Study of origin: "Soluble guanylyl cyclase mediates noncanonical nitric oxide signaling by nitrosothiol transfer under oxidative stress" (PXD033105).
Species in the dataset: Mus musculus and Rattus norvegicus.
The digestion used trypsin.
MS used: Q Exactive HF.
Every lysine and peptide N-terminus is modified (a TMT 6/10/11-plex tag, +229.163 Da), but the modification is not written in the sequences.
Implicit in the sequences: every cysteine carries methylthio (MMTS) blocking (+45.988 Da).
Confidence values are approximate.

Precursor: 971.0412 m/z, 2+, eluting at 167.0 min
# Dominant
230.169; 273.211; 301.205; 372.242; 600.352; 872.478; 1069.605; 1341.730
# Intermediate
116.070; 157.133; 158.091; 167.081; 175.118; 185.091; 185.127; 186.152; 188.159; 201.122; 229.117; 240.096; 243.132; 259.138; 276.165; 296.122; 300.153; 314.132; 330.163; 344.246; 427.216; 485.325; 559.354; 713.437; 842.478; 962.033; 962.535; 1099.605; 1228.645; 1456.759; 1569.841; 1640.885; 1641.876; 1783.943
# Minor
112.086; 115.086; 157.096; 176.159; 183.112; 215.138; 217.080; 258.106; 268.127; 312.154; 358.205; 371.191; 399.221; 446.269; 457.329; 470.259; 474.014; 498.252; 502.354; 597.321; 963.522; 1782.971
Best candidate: AALDLEQVPSELAVTR
Est. probability: 0.99
Molecular formula: C82[13C]4H146N21[15N]O28
Calculated monoisotopic mass: 1940.0781 Da
Precursor mass error: -5.3 ppm
Matched intensity: 94%
Peak labels: 175.118 y1 | 276.165 y2 | 446.269 y4 | 559.354 y5 | 872.478 y8 | 1099.605 y10 | 1228.645 y11 | 1341.730 y12 | 1456.759 y13 | 1569.841 y14 | 1640.885 y15 | 301.205 b1 | 372.242 b2 | 485.325 b3 | 600.352 b4 | 713.437 b5 | 842.478 b6 | 1069.605 b8 | 158.091 y1-NH3 | 259.138 y2-NH3 | 358.205 y3-NH3 | 273.211 a1 | 344.246 a2 | 457.329 a3 | 962.033 prec-H2O^2 | 962.535 prec-NH3^2 | 157.096 int. PS-CO | 157.133 int. AL-CO | 167.081 int. PS-H2O | 183.112 int. VT-H2O | 185.091 int. PS | 185.127 int. AL | 201.122 int. VT | 215.138 int. LE-CO | 217.080 int. SE | 229.117 int. LD | 240.096 int. EQ-H2O | 243.132 int. LE | 258.106 int. EQ | 296.122 int. PSE-H2O | 300.153 int. ALD | 312.154 int. SEL-H2O | 314.132 int. PSE | 330.163 int. SEL | 371.191 int. LEQ | 427.216 int. PSEL | 470.259 int. LEQV | 498.252 int. PSELA | 597.321 int. PSELAV | 112.086 imm. R-NH3 | 230.169 intact tag | 1641.876 y15 13C